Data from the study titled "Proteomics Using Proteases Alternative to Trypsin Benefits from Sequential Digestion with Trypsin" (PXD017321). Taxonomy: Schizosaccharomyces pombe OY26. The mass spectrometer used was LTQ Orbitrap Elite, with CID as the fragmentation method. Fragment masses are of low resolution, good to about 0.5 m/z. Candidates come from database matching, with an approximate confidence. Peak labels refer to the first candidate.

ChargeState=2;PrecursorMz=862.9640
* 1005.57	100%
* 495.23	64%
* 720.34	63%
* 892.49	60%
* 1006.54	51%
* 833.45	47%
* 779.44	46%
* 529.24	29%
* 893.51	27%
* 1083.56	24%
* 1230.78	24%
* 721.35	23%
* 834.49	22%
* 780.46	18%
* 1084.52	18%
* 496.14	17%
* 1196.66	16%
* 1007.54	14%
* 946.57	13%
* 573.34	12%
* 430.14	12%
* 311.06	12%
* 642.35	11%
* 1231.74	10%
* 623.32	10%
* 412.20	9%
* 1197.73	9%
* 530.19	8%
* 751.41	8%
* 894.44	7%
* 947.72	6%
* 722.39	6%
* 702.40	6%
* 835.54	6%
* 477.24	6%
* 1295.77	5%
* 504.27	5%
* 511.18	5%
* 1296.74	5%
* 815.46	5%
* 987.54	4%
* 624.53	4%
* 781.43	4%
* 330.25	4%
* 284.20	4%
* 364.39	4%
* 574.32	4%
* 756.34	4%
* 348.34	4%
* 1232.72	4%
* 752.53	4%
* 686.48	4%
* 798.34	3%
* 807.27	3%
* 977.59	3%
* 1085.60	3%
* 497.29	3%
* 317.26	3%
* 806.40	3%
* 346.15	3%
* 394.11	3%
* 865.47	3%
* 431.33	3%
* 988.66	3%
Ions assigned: 311.06 -> y2 +YE; 495.23 -> y4 +PS; 623.32 -> y5 +K; 720.34 -> y6 +P; 833.45 -> y7 +L; 946.57 -> y8 +I; 1083.56 -> y9 +H; 1196.66 -> y10 +L; 1295.77 -> y11 +V; 806.40 -> y14^2+ +TSQ; 430.14 -> b4; 529.24 -> b5 +V; 642.35 -> b6 +L; 779.44 -> b7 +H; 892.49 -> b8 +I; 1005.57 -> b9 +L; 1230.78 -> b11 +PK; 477.24 -> y4-H2O; 702.40 -> y6-H2O; 815.46 -> y7-H2O; 284.20 -> b3-H2O; 412.20 -> b4-H2O; 511.18 -> b5-H2O; 987.54 -> b9-H2O; 751.41 -> a7; 977.59 -> a9; 431.33 -> b4 13C; 496.14 -> y4 13C; 530.19 -> b5 13C; 721.35 -> y6 13C; 780.46 -> b7 13C; 834.49 -> y7 13C; 893.51 -> b8 13C; 947.72 -> y8 13C; 1006.54 -> b9 13C; 1084.52 -> y9 13C; 1197.73 -> y10 13C; 1231.74 -> b11 13C; 1296.74 -> y11 13C
Top hit: [Acetyl]-ATSQVLHILPKPSYE
Assignment confidence: almost certain, 99%
PTMs: acetylation on the N-terminus
Chemical formula: C79H125N19O24
Monoisotopic mass: 1723.9145 Da
Precursor mass error: -0.6 ppm
Explained intensity: 87%
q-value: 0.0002
Protein match: Actin-related protein 2/3 complex subunit 1 (arc1, P78774)
Organism: Schizosaccharomyces pombe